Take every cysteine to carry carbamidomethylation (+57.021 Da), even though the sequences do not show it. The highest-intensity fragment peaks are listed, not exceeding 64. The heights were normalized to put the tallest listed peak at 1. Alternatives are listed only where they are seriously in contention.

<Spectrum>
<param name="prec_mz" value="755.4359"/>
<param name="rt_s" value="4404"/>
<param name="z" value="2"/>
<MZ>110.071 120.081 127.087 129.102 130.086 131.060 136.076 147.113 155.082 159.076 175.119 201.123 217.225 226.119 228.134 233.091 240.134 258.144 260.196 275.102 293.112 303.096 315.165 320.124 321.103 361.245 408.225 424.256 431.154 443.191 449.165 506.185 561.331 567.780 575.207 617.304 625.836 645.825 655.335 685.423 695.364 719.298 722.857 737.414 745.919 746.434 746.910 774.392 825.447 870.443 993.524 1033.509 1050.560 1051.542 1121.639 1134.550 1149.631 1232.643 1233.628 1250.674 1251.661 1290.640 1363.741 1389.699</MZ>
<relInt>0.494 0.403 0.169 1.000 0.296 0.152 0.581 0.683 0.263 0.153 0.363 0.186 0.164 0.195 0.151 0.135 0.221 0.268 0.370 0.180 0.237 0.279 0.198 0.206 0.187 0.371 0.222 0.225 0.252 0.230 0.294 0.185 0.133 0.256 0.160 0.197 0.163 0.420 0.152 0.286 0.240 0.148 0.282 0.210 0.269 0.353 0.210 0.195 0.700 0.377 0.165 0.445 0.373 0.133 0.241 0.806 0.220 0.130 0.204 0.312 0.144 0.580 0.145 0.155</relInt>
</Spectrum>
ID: [Acetyl]-REDLVVAPAGVTLK - doubtful, 30% or something else - leaning, 70%
Measured neutral mass: 1508.857 Da
Fragment ions:
  129.102 y1-H2O
  825.447 b7
  147.113 y1
  1050.560 b10
  361.245 y3
  260.196 y2
  746.434 parent-H2O(2+)
  1250.674 b12
  130.086 y1-NH3
  685.423 y7
  258.144 int. GVT
  443.191 b3
  240.134 int. APA
  1149.631 b11
  746.910 parent-NH3(2+)
  1233.628 b12-NH3
  226.119 int. PAG
  993.524 b9
  625.836 b12(2+)
  655.335 b5
  228.134 int. AGV
  1363.741 b13
  1232.643 b12-H2O

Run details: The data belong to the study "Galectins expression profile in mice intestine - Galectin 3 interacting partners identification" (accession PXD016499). This one is from Mus musculus. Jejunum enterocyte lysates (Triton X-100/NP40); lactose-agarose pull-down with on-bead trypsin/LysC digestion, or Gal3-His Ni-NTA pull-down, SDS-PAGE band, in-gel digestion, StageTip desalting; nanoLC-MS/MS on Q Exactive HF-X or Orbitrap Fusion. Conditions of this sample: strain: C57BL/6; material: jejunum enterocytes. Protease: trypsin. MS2 fragmentation method: HCD.